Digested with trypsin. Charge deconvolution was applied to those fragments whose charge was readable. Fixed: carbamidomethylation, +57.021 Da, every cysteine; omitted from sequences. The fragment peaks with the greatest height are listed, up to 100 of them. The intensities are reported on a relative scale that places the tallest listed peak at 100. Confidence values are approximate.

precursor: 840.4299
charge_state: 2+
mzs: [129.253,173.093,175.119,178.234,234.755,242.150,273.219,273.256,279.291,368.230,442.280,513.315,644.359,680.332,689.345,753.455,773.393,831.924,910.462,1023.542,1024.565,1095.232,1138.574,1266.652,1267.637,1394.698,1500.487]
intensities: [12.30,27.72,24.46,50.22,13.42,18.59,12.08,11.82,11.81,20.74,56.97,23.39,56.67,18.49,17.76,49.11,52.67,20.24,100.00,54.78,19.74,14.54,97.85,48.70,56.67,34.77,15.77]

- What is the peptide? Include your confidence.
  1) TALQQDLHEMAPGLR (99%)

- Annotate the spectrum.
  173.093	b2
175.119	y1
242.150	internal LQ
442.280	y4
513.315	y5
644.359	y6
689.345	y12-NH3++
773.393	y7
831.924	prec-NH3++
910.462	y8
1023.542	y9
1138.574	y10
1394.698	y12